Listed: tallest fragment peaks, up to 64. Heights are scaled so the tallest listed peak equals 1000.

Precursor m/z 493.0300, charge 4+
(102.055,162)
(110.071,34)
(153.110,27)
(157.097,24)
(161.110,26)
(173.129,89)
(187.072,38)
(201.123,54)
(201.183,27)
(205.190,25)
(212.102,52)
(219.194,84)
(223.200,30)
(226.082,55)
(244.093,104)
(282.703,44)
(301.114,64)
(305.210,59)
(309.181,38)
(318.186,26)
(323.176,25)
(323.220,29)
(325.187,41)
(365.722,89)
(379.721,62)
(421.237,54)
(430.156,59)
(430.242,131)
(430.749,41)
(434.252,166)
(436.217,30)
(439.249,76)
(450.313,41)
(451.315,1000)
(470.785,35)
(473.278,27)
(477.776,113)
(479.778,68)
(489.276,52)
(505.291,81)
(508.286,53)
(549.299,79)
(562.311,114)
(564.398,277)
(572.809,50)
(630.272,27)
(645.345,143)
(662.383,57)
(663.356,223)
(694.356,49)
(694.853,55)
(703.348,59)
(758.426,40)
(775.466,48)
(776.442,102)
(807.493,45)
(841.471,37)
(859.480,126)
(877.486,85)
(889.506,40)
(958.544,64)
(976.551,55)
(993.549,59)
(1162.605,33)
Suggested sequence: [+304.2054]-EAGTITVGENEIK[+304.2054], 0.99
Monoisotopic mass: 1968.0989 Da
Precursor mass error: -4.1 ppm
Explained intensity: 65%
Cleavages seen: 10 of 12
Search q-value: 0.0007
Protein's organism: Phaeodactylum tricornutum
Observed mass: 1968.091 Da
Residues the ladder does not order: G8-E9, N10-E11
Labelled peaks:
(102.055,162) (imm E)
(110.071,34) (?)
(153.110,27) (?)
(157.097,24) (internal VG)
(161.110,26) (?)
(173.129,89) (internal TV-CO)
(187.072,38) (internal GE)
(201.123,54) (internal TV)
(201.183,27) (?)
(205.190,25) (?)
(212.102,52) (?)
(219.194,84) (?)
(223.200,30) (?)
(226.082,55) (internal EN-H2O)
(244.093,104) (internal EN)
(282.703,44) (y2++)
(301.114,64) (internal GEN)
(305.210,59) (intact tag)
(309.181,38) (?)
(318.186,26) (?)
(323.176,25) (?)
(323.220,29) (?)
(325.187,41) (?)
(365.722,89) (?)
(379.721,62) (?)
(421.237,54) (?)
(430.156,59) (internal GENE)
(430.242,131) (?)
(430.749,41) (?)
(434.252,166) (b1)
(436.217,30) (?)
(439.249,76) (?)
(450.313,41) (?)
(451.315,1000) (y1)
(470.785,35) (?)
(473.278,27) (?)
(477.776,113) (?)
(479.778,68) (?)
(489.276,52) (?)
(505.291,81) (b2)
(508.286,53) (?)
(549.299,79) (?)
(562.311,114) (b3)
(564.398,277) (y2)
(572.809,50) (?)
(630.272,27) (?)
(645.345,143) (b4-H2O)
(662.383,57) (?)
(663.356,223) (b4)
(694.356,49) (?)
(694.853,55) (?)
(703.348,59) (?)
(758.426,40) (b5-H2O)
(775.466,48) (?)
(776.442,102) (b5)
(807.493,45) (y4)
(841.471,37) (?)
(859.480,126) (b6-H2O)
(877.486,85) (b6)
(889.506,40) (?)
(958.544,64) (b7-H2O)
(976.551,55) (b7)
(993.549,59) (y6)
(1162.605,33) (b9)

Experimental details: Sample from Phaeodactylum tricornutum. The diatom Phaeodactylum tricornutum was grown under varying iron levels over a diel cycle, or under short-term nitrogen changes with different nitrogen sources. The proteome and phosphoproteome were profiled with iTRAQ labelling to find phosphorylation changes tied to nutrient status. Recorded for this sample: material: cells. The enzyme used for digestion was trypsin. The measurements were made on LTQ Orbitrap Velos.